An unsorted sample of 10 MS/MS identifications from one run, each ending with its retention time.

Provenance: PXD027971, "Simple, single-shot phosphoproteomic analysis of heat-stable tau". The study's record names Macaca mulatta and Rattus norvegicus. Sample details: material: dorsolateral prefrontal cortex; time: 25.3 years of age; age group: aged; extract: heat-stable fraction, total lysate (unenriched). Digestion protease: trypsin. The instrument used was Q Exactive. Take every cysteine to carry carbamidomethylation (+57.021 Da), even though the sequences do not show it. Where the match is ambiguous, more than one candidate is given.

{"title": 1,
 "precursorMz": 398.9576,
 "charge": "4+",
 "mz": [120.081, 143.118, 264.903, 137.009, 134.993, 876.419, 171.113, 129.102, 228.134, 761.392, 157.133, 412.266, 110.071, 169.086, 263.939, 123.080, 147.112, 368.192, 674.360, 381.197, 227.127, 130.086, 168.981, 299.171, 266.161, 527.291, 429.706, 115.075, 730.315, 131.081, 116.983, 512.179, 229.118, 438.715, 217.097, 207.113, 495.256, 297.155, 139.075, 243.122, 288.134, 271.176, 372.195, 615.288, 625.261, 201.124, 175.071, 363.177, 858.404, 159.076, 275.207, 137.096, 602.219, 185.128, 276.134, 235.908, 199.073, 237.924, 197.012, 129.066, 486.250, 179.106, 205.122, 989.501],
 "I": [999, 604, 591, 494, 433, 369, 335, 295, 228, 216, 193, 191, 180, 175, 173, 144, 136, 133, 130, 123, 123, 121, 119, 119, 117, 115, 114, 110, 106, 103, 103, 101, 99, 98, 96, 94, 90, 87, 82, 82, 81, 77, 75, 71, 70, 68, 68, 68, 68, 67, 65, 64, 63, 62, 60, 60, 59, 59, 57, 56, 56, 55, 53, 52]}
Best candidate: AVGAFSAIDSFDHKK (prob. 99%)
Peak labels:
* 147.112 = y1+
* 275.207 = y2+
* 412.266 = y3+
* 527.291 = y4+
* 674.360 = y5+
* 761.392 = y6+
* 381.197 = y6++
* 876.419 = y7+
* 438.715 = y7++
* 989.501 = y8+
* 495.256 = y8++
* 171.113 = b2+
* 228.134 = b3+
* 299.171 = b4+
* 129.102 = y1-H2O+
* 130.086 = y1-NH3+
* 372.195 = y6-H2O++
* 858.404 = y7-H2O+
* 429.706 = y7-H2O++
* 486.250 = y8-H2O++
* 143.118 = a2+
* 271.176 = a4+
* 129.066 = int. GA
* 131.081 = int. SA-CO
* 157.133 = int. AI-CO
* 159.076 = int. SA
* 185.128 = int. AI
* 201.124 = int. ID-CO
* 229.118 = int. ID
* 266.161 = int. HK
* 276.134 = int. GAF
* 110.071 = Imm-H
* 120.081 = Imm-F
Recorded at 123.5 min

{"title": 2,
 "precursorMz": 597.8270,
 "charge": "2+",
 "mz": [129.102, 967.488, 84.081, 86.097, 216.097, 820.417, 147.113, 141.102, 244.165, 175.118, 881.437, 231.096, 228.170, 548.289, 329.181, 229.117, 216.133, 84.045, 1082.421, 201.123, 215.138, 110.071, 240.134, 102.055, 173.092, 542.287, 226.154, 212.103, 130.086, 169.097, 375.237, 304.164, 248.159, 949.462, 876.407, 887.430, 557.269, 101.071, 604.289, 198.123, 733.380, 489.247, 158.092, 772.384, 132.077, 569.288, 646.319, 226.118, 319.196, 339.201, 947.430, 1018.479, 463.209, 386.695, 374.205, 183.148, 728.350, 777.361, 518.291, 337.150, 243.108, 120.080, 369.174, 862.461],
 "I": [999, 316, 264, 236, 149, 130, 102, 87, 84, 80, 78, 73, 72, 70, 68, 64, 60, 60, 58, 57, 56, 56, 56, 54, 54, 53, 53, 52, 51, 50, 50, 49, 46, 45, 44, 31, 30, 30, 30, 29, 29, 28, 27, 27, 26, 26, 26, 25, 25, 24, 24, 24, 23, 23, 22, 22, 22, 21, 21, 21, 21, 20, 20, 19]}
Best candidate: VKFSSQQAATK (prob. 99%)
Peak labels:
* 147.113 = y1+
* 248.159 = y2+
* 319.196 = y3+
* 518.291 = y5+
* 733.380 = y7+
* 820.417 = y8+
* 967.488 = y9+
* 548.289 = y10++
* 228.170 = b2+
* 375.237 = b3+
* 129.102 = y1-H2O+
* 130.086 = y1-NH3+
* 949.462 = y9-H2O+
* 84.045 = Imm-Q-NH3
* 84.081 = Imm-K-NH3
* 101.071 = Imm-Q
* 120.080 = Imm-F
Recorded at 36.4 min

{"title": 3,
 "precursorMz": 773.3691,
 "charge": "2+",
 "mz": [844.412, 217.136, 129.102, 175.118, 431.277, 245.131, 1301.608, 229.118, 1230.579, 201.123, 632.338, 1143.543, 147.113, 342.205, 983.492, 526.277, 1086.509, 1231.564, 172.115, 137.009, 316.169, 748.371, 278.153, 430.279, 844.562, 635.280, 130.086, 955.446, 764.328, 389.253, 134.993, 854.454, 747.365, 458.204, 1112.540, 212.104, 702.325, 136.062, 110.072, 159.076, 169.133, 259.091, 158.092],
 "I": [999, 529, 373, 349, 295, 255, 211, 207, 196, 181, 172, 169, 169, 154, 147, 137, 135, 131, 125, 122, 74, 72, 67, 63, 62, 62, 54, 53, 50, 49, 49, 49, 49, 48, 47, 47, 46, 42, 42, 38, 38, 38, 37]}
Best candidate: MLASGNQPDQDITR (prob. 99%)
Peak labels:
* 175.118 = y1+
* 389.253 = y3+
* 632.338 = y5+
* 747.365 = y6+
* 844.412 = y7+
* 1086.509 = y9+
* 1143.543 = y10+
* 1230.579 = y11+
* 1301.608 = y12+
* 245.131 = b2+
* 316.169 = b3+
* 702.325 = b7+
* 158.092 = y1-NH3+
* 955.446 = y8-NH3+
* 217.136 = a2+
* 159.076 = int. AS
* 201.123 = int. DI-CO
* 229.118 = int. DI
Recorded at 59.4 min

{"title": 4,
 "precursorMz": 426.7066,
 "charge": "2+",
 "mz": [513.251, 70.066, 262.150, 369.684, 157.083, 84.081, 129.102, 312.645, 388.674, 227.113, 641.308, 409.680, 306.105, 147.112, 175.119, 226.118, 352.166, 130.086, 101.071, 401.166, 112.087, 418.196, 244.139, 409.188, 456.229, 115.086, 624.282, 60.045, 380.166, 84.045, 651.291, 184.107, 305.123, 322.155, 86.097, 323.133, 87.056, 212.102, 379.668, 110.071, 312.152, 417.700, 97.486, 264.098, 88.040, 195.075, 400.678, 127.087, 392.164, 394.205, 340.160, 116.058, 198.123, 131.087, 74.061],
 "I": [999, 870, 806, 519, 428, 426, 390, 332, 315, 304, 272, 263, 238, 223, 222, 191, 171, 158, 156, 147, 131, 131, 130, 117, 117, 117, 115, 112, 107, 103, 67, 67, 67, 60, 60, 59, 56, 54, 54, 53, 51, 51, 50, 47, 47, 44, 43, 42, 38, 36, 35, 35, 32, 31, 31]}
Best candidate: NPQGGHSR (prob. 99%)
Peak labels:
* 175.119 = y1+
* 262.150 = y2+
* 456.229 = y4+
* 513.251 = y5+
* 641.308 = y6+
* 369.684 = y7++
* 212.102 = b2+
* 340.160 = b3+
* 244.139 = y2-H2O+
* 624.282 = y6-NH3+
* 312.152 = y6-H2O++
* 312.645 = y6-NH3++
* 195.075 = b2-NH3+
* 323.133 = b3-NH3+
* 87.056 = a1+
* 184.107 = a2+
* 417.700 = prec-H2O++
* 418.196 = prec-NH3++
* 198.123 = int. PQ-CO
* 226.118 = int. PQ
* 380.166 = int. QGGH
* 60.045 = Imm-S
* 70.066 = Imm-P
* 84.045 = Imm-Q-NH3
* 101.071 = Imm-Q
* 110.071 = Imm-H
* 112.087 = Imm-R-NH3
Recorded at 15.4 min

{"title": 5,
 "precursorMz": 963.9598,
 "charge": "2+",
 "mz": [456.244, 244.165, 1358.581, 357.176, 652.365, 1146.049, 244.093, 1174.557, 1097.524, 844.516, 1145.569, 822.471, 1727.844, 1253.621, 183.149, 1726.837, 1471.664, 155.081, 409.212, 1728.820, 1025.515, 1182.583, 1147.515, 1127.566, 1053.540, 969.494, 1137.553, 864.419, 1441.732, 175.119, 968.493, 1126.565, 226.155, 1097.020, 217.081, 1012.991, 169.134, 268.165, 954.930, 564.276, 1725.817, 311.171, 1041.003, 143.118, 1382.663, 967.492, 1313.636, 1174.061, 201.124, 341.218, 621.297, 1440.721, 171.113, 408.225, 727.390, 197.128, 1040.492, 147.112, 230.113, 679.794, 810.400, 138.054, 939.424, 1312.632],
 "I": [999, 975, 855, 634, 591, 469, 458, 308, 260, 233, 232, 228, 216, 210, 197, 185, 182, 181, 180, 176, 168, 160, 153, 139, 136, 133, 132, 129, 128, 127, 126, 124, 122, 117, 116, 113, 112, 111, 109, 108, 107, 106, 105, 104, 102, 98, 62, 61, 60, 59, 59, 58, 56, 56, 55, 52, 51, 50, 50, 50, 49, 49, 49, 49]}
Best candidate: VTDTQEAECAGLPVPDPK (prob. 99%)
Peak labels:
* 147.112 = y1+
* 244.165 = y2+
* 456.244 = y4+
* 652.365 = y6+
* 822.471 = y8+
* 1053.540 = y10+
* 1182.583 = y11+
* 1253.621 = y12+
* 1382.663 = y13+
* 201.124 = b2+
* 1471.664 = b14+
* 226.155 = y2-H2O+
* 268.165 = int. GLP
Recorded at 86.0 min

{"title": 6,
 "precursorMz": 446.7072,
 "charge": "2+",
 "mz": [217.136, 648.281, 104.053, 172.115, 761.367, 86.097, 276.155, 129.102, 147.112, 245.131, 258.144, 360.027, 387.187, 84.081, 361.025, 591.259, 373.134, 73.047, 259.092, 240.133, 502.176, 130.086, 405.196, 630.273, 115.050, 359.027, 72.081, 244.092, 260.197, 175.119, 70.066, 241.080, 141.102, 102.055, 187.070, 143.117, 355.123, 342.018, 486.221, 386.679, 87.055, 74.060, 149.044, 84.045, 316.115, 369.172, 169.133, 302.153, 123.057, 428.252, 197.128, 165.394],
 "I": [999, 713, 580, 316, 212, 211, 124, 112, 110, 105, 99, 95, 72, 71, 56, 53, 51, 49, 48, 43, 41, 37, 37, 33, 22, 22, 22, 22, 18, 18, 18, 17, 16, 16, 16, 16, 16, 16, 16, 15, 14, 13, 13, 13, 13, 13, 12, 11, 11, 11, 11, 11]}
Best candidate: MLGGEEEK (prob. 99%)
Peak labels:
* 147.112 = y1+
* 276.155 = y2+
* 405.196 = y3+
* 591.259 = y5+
* 648.281 = y6+
* 761.367 = y7+
* 245.131 = b2+
* 302.153 = b3+
* 129.102 = y1-H2O+
* 130.086 = y1-NH3+
* 258.144 = y2-H2O+
* 387.187 = y3-H2O+
* 630.273 = y6-H2O+
* 217.136 = a2+
* 87.055 = int. GG-CO
* 115.050 = int. GG
* 187.070 = int. GE
* 241.080 = int. EE-H2O
* 244.092 = int. GGE
* 259.092 = int. EE
* 316.115 = int. GEE
* 373.134 = int. GGEE
* 84.045 = Imm-E-H2O
* 84.081 = Imm-K-NH3
* 86.097 = Imm-L/I
* 102.055 = Imm-E
* 104.053 = Imm-M
Recorded at 33.7 min

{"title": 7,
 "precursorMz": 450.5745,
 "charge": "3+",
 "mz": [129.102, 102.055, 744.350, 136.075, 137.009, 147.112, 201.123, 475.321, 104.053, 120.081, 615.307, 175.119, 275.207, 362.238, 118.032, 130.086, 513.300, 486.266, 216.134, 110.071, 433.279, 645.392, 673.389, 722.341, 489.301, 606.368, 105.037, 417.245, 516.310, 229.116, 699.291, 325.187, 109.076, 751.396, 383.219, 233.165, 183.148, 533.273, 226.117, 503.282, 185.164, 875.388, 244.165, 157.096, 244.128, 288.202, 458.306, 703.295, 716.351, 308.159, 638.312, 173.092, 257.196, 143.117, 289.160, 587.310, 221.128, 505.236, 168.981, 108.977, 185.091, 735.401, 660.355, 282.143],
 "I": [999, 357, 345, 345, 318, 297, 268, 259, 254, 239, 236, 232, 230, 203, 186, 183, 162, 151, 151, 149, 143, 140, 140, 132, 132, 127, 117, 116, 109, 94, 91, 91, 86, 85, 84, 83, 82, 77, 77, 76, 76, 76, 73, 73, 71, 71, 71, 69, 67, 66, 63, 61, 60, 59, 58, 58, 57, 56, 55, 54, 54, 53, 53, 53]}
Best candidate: LRDTEEMLSKK (prob. 99%)
Peak labels:
* 147.112 = y1+
* 275.207 = y2+
* 362.238 = y3+
* 475.321 = y4+
* 606.368 = y5+
* 735.401 = y6+
* 486.266 = b4+
* 615.307 = b5+
* 308.159 = b5++
* 744.350 = b6+
* 875.388 = b7+
* 129.102 = y1-H2O+
* 130.086 = y1-NH3+
* 257.196 = y2-H2O+
* 587.310 = a5+
* 716.351 = a6+
* 102.055 = Imm-E
* 104.053 = Imm-M
Recorded at 71.3 min

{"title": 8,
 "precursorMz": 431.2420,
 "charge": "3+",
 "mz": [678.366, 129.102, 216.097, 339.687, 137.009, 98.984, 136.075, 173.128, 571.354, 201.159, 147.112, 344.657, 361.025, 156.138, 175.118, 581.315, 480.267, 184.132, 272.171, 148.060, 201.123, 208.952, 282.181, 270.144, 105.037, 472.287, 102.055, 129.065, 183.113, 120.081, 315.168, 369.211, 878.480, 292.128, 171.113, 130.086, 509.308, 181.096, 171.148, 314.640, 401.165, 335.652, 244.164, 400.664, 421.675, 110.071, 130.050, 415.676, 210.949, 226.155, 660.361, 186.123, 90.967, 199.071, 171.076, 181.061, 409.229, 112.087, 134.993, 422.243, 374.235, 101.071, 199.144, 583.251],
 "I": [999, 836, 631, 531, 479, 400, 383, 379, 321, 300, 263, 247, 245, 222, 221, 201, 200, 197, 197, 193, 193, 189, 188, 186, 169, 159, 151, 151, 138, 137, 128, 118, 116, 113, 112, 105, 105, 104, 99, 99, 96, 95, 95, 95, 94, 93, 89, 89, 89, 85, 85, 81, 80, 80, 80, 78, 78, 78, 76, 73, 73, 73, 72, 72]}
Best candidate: TNVVTVPTAHPR (prob. 99%)
Peak labels:
* 175.118 = y1+
* 272.171 = y2+
* 409.229 = y3+
* 480.267 = y4+
* 581.315 = y5+
* 678.366 = y6+
* 339.687 = y6++
* 878.480 = y8+
* 216.097 = b2+
* 315.168 = b3+
* 660.361 = y6-H2O+
* 199.071 = b2-NH3+
* 270.144 = int. PTA
* 369.211 = int. VPTA
* 110.071 = Imm-H
* 112.087 = Imm-R-NH3
Recorded at 60.5 min

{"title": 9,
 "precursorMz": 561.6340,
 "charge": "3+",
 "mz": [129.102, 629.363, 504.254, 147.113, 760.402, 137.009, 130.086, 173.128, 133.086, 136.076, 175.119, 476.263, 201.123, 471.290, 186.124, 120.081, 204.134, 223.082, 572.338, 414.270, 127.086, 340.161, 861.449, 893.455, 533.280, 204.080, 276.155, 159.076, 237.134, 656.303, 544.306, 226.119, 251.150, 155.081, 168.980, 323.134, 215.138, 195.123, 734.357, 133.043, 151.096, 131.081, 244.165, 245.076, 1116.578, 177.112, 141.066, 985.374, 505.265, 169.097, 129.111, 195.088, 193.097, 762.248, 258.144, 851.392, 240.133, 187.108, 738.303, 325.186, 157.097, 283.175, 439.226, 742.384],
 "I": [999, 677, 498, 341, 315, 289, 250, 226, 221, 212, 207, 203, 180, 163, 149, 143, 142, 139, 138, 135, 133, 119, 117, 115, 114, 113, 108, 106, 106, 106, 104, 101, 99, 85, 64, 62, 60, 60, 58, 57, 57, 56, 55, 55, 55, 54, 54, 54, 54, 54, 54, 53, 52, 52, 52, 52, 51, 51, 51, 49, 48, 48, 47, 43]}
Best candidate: NPQVKPASTMGTGPLGK (prob. 99%)
Peak labels:
* 147.113 = y1+
* 204.134 = y2+
* 414.270 = y4+
* 471.290 = y5+
* 572.338 = y6+
* 629.363 = y7+
* 760.402 = y8+
* 861.449 = y9+
* 1116.578 = y12+
* 340.161 = b3+
* 439.226 = b4+
* 129.102 = y1-H2O+
* 130.086 = y1-NH3+
* 186.124 = y2-H2O+
* 187.108 = y2-NH3+
* 742.384 = y8-H2O+
* 323.134 = b3-NH3+
* 325.186 = int. PQV
Recorded at 74.9 min

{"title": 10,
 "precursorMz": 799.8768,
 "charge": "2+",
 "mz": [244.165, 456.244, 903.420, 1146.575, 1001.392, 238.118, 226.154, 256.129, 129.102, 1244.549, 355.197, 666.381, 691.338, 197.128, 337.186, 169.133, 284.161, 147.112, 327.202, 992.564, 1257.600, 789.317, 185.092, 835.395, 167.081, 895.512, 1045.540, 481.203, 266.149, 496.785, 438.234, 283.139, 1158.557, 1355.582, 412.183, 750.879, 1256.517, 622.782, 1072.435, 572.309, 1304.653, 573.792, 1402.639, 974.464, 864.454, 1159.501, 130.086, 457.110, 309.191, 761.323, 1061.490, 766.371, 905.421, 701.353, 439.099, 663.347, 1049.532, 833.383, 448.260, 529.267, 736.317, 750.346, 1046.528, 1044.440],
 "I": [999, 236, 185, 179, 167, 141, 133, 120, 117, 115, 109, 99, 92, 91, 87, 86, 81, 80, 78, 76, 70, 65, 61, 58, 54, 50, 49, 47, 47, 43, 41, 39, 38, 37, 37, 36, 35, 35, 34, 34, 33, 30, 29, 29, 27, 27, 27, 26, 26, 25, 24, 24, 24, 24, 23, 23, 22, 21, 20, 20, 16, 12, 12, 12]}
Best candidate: VPSAPGQES[+79.9663]PIPDPK (prob. 99%)
Peak labels:
* 147.112 = y1+
* 244.165 = y2+
* 456.244 = y4+
* 666.381 = y6+
* 833.383 = y7+
* 1244.549 = y11+
* 622.782 = y11++
* 1402.639 = y13+
* 750.346 = y14++
* 197.128 = b2+
* 284.161 = b3+
* 355.197 = b4+
* 766.371 = b8+
* 1355.582 = b13+
* 129.102 = y1-H2O+
* 130.086 = y1-NH3+
* 226.154 = y2-H2O+
* 438.234 = y4-H2O+
* 864.454 = y8-H3PO4+
* 1049.532 = y10-H3PO4+
* 1146.575 = y11-H3PO4+
* 573.792 = y11-H3PO4++
* 1304.653 = y13-H3PO4+
* 701.353 = y14-H3PO4++
* 266.149 = b3-H2O+
* 337.186 = b4-H2O+
* 835.395 = b9-H3PO4+
* 1045.540 = b11-H3PO4+
* 1257.600 = b13-H3PO4+
* 169.133 = a2+
* 327.202 = a4+
* 750.879 = prec-H3PO4++
* 167.081 = int. PS-H2O
* 185.092 = int. PS
* 238.118 = int. PSA-H2O
* 256.129 = int. PSA
* 283.139 = int. PGQ
* 412.183 = int. PGQE
Recorded at 66.4 min